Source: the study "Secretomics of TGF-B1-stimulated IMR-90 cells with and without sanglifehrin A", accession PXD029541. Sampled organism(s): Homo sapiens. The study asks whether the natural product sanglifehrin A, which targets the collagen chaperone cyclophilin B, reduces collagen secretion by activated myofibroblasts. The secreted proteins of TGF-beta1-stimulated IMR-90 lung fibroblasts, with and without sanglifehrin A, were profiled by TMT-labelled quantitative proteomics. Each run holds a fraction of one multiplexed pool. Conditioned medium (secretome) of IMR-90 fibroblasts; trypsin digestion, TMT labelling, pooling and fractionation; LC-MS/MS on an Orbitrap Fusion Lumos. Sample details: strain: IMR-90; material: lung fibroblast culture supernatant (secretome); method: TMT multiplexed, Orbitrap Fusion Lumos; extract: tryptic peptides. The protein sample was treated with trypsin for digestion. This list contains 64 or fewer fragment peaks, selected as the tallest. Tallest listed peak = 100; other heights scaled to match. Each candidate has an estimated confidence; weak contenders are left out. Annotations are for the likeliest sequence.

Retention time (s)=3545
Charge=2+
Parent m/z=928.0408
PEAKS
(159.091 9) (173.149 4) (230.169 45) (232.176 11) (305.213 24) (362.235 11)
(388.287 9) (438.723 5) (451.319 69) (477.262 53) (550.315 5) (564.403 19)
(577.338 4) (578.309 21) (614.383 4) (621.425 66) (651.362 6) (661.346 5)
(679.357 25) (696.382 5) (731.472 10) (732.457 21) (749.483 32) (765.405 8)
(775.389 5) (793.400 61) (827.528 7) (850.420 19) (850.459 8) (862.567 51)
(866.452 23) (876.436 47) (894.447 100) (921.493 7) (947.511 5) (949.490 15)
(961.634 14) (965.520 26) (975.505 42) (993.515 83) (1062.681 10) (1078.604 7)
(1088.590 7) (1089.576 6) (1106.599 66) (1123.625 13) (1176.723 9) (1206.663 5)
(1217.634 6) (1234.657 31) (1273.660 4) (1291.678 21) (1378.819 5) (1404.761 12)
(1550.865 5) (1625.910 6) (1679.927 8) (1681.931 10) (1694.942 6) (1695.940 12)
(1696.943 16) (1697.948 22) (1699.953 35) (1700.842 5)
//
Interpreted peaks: 451.32 [y1 +K[+304.2071]]; 564.40 [y2 +L]; 621.43 [y3 +G]; 749.48 [y4 +Q]; 862.57 [y5 +L]; 961.63 [y6 +V]; 1062.68 [y7 +T]; 1176.72 [y8 +N]; 1378.82 [y10 +TT]; 362.24 [b1 +[+304.2071]-G]; 477.26 [b2 +D]; 578.31 [b3 +T]; 679.36 [b4 +T]; 793.40 [b5 +N]; 894.45 [b6 +T]; 993.52 [b7 +V]; 1106.60 [b8 +L]; 1234.66 [b9 +Q]; 1291.68 [b10 +G]; 1404.76 [b11 +L]; 731.47 [y4-18]; 732.46 [y4-17]; 661.35 [b4-18]; 775.39 [b5-18]; 876.44 [b6-18]; 975.51 [b7-18]; 1088.59 [b8-18]; 1089.58 [b8-17]; 1217.63 [b9-17]; 1273.66 [b10-18]; 550.32 [a3]; 651.36 [a4]; 765.41 [a5]; 866.45 [a6]; 965.52 [a7]; 1078.60 [a8]; 1206.66 [a9]; 305.21 [cleaved tag]
Top hit: [+304.2071]-GDTTNTVLQGLK[+304.2071]
Match confidence: near certain
Runners-up: -
Modifications: a TMTpro tag on the N-terminus and a TMTpro tag on K12 | Formula: C68[13C]14H141N17[15N]4O26 | Precursor error: -2.0 ppm | Matched intensity: 78% | Bonds covered: 11 of 11 | Source protein: Collagen alpha-1(XII) chain (COL12A1, Q99715) | Organism: Homo sapiens | Measured neutral mass: 1854.067 Da